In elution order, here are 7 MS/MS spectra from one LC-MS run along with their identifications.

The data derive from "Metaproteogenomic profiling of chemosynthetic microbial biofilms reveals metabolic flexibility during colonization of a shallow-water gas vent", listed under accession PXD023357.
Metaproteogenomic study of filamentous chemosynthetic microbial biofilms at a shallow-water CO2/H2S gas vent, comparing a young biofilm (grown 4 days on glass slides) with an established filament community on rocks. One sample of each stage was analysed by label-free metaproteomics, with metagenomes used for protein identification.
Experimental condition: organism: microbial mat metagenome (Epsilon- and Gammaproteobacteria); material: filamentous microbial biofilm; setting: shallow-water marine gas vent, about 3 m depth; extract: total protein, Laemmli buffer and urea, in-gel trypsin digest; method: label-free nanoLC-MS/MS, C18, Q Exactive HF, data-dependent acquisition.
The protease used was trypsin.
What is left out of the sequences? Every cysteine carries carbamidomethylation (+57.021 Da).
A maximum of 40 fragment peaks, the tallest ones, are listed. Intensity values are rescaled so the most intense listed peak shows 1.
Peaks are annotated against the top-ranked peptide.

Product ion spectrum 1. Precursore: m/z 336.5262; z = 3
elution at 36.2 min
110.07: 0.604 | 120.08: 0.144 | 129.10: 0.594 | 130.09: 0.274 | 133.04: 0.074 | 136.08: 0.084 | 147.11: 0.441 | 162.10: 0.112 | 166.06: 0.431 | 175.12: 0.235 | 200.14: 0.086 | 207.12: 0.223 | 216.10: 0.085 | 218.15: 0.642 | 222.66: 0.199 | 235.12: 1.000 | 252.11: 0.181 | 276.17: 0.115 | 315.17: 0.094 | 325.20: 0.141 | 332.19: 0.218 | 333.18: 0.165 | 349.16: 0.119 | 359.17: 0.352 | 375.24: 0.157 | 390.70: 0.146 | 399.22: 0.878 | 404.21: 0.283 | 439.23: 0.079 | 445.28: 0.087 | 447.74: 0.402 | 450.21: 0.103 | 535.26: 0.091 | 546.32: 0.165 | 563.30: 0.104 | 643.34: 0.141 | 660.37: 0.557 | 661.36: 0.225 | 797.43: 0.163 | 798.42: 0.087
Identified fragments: y1 at 147.11 | y2 at 218.15 | y3 at 332.19 | y4 at 445.28 | y5 at 546.32 | y6 at 660.37 | y7 at 797.43 | y7(2+) at 399.22 | y8(2+) at 447.74 | b5 at 563.30 | y1-H2O at 129.10 | y1-NH3 at 130.09 | y2-H2O at 200.14 | y3-NH3 at 315.17 | y6-NH3 at 643.34 | y7-NH3(2+) at 390.70 | y8-NH3(2+) at 439.23 | int. PH-CO at 207.12 | int. NT at 216.10 | int. PH at 235.12 | int. HN at 252.11 | int. PHN at 349.16 | int. PHNT at 450.21 | immonium H at 110.07
Candidate: IPHNTLNAK (prob. 99%)

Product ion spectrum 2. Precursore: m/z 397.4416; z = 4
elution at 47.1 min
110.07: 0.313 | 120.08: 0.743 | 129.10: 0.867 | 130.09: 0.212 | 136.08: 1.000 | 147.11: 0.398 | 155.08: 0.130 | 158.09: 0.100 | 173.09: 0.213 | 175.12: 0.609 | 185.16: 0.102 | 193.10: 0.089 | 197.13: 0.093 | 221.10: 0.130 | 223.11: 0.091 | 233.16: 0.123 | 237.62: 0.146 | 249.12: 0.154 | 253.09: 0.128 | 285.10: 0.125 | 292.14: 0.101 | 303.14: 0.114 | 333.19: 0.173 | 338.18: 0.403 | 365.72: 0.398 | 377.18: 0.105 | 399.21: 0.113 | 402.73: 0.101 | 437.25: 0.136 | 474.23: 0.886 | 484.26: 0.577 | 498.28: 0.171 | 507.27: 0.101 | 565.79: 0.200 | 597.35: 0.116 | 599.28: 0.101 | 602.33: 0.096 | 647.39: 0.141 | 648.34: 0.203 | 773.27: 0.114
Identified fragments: y1 at 175.12 | y2 at 338.18 | y3 at 437.25 | y6 at 648.34 | y7(2+) at 402.73 | y8(2+) at 484.26 | y9(2+) at 565.79 | b2 at 285.10 | y1-NH3 at 158.09 | b2-CH4SO at 221.10 | b3-CH4SO at 292.14 | immonium H at 110.07 | immonium Y at 136.08
Candidate: M(ox)HATYYRPGGVYR (prob. 90%)

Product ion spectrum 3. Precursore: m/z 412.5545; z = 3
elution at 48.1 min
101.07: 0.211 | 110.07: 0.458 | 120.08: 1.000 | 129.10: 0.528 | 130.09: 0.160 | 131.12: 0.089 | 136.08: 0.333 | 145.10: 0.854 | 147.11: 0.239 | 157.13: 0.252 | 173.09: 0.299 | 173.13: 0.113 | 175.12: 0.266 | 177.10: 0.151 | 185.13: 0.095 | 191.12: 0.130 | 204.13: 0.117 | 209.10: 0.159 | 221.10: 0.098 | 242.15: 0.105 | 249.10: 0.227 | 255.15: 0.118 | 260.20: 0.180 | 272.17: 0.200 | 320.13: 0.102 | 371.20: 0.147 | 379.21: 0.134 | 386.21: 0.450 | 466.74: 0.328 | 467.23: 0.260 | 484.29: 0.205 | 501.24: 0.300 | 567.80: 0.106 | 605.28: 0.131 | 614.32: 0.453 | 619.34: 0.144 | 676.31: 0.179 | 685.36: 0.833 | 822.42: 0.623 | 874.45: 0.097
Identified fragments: y1 at 175.12 | y2 at 272.17 | y3 at 386.21 | y4 at 501.24 | y5 at 614.32 | y6 at 685.36 | y7 at 822.42 | y10(2+) at 567.80 | b2 at 173.09 | y2-NH3 at 255.15 | y8-H2O(2+) at 466.74 | y8-NH3(2+) at 467.23 | a2 at 145.10 | int. AI-CO at 157.13 | int. AI at 185.13 | int. HA at 209.10 | int. IQ at 242.15 | int. IQH at 379.21 | immonium Q at 101.07 | immonium H at 110.07
Candidate: TAIQHALDNPR (prob. 99%)

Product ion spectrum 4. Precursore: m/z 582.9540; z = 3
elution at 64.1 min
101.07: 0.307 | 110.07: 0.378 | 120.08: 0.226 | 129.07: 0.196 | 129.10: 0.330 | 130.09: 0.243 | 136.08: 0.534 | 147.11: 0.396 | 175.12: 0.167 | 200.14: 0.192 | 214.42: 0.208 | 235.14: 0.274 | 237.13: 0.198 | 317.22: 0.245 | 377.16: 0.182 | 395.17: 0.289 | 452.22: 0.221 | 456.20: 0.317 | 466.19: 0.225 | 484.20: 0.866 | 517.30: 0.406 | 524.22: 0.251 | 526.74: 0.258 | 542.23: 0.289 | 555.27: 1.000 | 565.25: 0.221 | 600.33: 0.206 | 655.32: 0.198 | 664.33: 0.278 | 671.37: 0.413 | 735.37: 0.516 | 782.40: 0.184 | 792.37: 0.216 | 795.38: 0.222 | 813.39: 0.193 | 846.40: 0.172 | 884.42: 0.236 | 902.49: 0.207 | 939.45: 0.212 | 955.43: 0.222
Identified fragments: y1 at 147.11 | y3 at 317.22 | y5 at 517.30 | y6 at 664.33 | y7 at 735.37 | b3 at 395.17 | b4 at 542.23 | b5 at 655.32 | b7 at 813.39 | b8 at 884.42 | y1-H2O at 129.10 | y1-NH3 at 130.09 | y6-CH4SO at 600.33 | y7-CH4SO at 671.37 | y8-NH3 at 846.40 | b3-H2O at 377.16 | b4-H2O at 524.22 | b7-H2O at 795.38 | b15-NH3(2+) at 792.37 | int. GA at 129.07 | immonium Q at 101.07 | immonium H at 110.07 | immonium F at 120.08
Candidate: EQHFITGAQAM(ox)AEAVK (prob. 99%)

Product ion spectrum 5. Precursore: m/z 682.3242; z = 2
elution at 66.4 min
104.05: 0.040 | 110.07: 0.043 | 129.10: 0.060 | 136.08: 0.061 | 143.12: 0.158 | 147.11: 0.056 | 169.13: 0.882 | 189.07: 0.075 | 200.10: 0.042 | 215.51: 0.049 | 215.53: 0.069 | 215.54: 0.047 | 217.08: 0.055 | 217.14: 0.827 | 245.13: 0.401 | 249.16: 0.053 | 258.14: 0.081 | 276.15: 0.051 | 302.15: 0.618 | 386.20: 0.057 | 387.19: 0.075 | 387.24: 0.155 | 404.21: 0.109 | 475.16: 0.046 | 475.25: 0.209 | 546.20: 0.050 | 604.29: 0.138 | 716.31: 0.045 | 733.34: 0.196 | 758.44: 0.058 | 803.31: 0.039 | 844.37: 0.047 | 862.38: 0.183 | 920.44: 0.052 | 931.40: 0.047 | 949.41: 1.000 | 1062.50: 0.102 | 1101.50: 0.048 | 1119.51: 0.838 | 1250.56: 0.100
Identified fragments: y1 at 147.11 | y2 at 276.15 | y3 at 404.21 | y4 at 475.25 | y5 at 604.29 | y6 at 733.34 | y7 at 862.38 | y8 at 949.41 | y9 at 1062.50 | y10 at 1119.51 | y11 at 1250.56 | b2 at 245.13 | b3 at 302.15 | y1-H2O at 129.10 | y2-H2O at 258.14 | y3-H2O at 386.20 | y3-NH3 at 387.19 | y6-NH3 at 716.31 | y7-H2O at 844.37 | y8-H2O at 931.40 | y10-H2O at 1101.50 | a2 at 217.14 | int. MG at 189.07 | int. AQ at 200.10 | int. SE at 217.08 | int. SEEE at 475.16 | immonium M at 104.05
Candidate: LMGISEEEAQEK (prob. 99%)

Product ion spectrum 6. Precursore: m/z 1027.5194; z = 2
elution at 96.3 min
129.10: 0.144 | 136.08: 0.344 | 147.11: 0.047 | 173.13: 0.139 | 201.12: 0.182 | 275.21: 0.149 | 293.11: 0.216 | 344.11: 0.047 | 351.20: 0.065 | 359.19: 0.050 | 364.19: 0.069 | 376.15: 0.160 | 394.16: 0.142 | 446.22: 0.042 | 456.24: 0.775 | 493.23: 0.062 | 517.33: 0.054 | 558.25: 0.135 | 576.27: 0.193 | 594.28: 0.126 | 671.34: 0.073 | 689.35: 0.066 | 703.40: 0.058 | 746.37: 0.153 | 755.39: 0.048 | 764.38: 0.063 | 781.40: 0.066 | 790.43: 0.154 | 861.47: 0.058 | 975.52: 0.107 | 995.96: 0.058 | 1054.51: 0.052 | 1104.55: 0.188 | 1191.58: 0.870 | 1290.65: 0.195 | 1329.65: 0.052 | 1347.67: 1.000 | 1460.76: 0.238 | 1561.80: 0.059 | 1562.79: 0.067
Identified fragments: y1 at 147.11 | y2 at 275.21 | y4 at 517.33 | y6 at 703.40 | y7 at 790.43 | y8 at 861.47 | y9 at 975.52 | y10 at 1104.55 | y11 at 1191.58 | y12 at 1290.65 | y13 at 1347.67 | y14 at 1460.76 | y15 at 1561.80 | y15(2+) at 781.40 | b2 at 201.12 | b3 at 364.19 | b4 at 493.23 | b5 at 594.28 | b7 at 764.38 | y1-H2O at 129.10 | y13-H2O at 1329.65 | b5-H2O at 576.27 | b6-H2O at 689.35 | b7-H2O at 746.37 | a2 at 173.13 | int. YE at 293.11 | int. YET-H2O at 376.15 | int. YET at 394.16 | immonium Y at 136.08 | y15 M+1 at 1562.79
Candidate: SLYETLGVSENASADEIKK (prob. 99%)

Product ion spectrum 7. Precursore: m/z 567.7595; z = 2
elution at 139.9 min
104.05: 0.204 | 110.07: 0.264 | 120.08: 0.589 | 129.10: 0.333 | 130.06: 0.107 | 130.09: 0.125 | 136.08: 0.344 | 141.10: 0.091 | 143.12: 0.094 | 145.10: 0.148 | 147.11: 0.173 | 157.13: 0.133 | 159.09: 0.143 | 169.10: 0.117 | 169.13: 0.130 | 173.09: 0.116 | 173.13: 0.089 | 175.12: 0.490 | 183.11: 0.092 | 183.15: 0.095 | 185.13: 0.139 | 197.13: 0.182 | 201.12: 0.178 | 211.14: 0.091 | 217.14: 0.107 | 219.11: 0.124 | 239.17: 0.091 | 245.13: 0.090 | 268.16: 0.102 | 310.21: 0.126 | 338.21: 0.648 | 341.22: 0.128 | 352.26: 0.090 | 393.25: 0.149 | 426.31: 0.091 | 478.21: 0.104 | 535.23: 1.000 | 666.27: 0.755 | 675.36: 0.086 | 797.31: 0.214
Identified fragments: y1 at 175.12 | y4 at 478.21 | y5 at 535.23 | y6 at 666.27 | y7 at 797.31 | b3 at 338.21 | a2 at 197.13 | a3 at 310.21 | int. LM-CO at 217.14 | int. LM at 245.13 | immonium M at 104.05
Candidate: (pyro)-QLLMMGGMDR (prob. 99%)